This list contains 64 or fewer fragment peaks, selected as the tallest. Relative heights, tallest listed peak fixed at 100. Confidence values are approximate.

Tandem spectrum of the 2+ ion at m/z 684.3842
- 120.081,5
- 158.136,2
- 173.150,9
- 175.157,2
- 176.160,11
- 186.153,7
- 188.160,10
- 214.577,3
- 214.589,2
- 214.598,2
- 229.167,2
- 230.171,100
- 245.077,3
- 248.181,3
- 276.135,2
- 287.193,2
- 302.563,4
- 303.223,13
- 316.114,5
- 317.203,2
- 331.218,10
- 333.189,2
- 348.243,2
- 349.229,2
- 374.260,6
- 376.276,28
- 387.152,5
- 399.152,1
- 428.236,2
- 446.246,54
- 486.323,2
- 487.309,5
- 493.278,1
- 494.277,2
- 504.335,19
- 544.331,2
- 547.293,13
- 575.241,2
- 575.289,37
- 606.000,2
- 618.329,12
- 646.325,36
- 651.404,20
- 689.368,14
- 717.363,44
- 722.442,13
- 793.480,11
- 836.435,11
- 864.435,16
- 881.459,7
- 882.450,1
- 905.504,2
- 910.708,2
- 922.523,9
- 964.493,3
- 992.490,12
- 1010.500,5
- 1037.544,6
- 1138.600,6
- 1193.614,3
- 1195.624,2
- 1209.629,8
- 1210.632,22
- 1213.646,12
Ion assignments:
m/z 120.081: imm. F
m/z 230.171: whole tag
m/z 245.077: internal DE
m/z 276.135: internal FQ
m/z 303.223: a1+
m/z 316.114: internal DEA
m/z 331.218: b1+
m/z 376.276: y1+
m/z 387.152: internal DEAA
m/z 428.236: b2-H2O+
m/z 446.246: b2+
m/z 486.323: y2-H2O+
m/z 487.309: y2-NH3+
m/z 504.335: y2+
m/z 547.293: a3+
m/z 575.289: b3+
m/z 618.329: a4+
m/z 646.325: b4+
m/z 651.404: y3+
m/z 689.368: a5+
m/z 717.363: b5+
m/z 722.442: y4+
m/z 793.480: y5+
m/z 836.435: a6+
m/z 864.435: b6+
m/z 922.523: y6+
m/z 964.493: a7+
m/z 992.490: b7+
m/z 1037.544: y7+
Call: (+229.16)-TDEAAFQK(+229.16) (prob. 99%)
Elemental formula: C55[13C]8H100N12[15N]2O19
Calculated mass: 1366.7498 Da
Mass error: +2.9 ppm
Bond coverage: 7 of 7
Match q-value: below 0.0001
Source protein: Protein S100-A4 (S100a4, P07091)
Location: 50-57
Protein's organism: Mus musculus
Neutral mass: 1366.754 Da

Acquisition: Sample species: Mus musculus. Experimental condition: material: skeletal muscle. The digestion used trypsin. The mass spectrometer used for acquisition was Q Exactive HF.